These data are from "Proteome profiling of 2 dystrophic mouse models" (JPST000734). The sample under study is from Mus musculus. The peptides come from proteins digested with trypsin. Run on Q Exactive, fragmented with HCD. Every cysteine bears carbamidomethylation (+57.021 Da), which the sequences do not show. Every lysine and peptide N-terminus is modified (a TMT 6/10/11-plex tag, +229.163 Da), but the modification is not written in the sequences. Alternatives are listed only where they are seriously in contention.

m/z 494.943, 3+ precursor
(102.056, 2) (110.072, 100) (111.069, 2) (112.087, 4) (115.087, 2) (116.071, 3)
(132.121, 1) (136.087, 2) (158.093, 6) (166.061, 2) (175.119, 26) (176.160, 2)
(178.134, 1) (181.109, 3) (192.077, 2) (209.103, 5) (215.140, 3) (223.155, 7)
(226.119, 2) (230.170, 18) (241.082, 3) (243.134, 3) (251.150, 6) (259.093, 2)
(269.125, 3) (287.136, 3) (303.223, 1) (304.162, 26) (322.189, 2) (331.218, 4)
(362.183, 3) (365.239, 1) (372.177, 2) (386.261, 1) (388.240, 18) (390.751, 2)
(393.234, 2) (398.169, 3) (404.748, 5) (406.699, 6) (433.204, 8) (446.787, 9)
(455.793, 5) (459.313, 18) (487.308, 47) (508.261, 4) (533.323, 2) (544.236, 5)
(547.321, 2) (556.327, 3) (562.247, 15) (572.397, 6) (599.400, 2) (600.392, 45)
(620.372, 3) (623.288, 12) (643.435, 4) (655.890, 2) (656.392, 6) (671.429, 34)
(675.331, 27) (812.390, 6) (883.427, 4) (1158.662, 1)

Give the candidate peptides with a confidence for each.
TGVLAHLEEER
Assignment confidence: 99%
Other possibilities: -

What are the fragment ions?
175.119 y1, 304.162 y2, 433.204 y3, 562.247 y4, 675.331 y5, 812.390 y6, 406.699 y6++, 883.427 y7, 331.218 b1, 388.240 b2, 487.308 b3, 600.392 b4, 671.429 b5, 404.748 b6++, 158.093 y1-NH3, 287.136 y2-NH3, 544.236 y4-H2O, 303.223 a1, 459.313 a3, 572.397 a4, 643.435 a5, 181.109 int(AH-CO), 209.103 int(AH), 215.140 int(LE-CO), 223.155 int(HL-CO), 241.082 int(EE-H2O), 243.134 int(LE), 251.150 int(HL), 259.093 int(EE), 322.189 int(LAH), 372.177 int(LEE), 102.056 E immonium, 110.072 H immonium, 112.087 R-NH3 immonium, 230.170 tag ion

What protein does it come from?
Myosin-11 (Myh11, O08638), residues 772 to 782.

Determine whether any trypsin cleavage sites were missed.
None present.

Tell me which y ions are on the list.
y1, y2, y3, y4, y5, y6 and y7.

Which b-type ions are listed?
b1, b2, b3, b4, b5 and b6.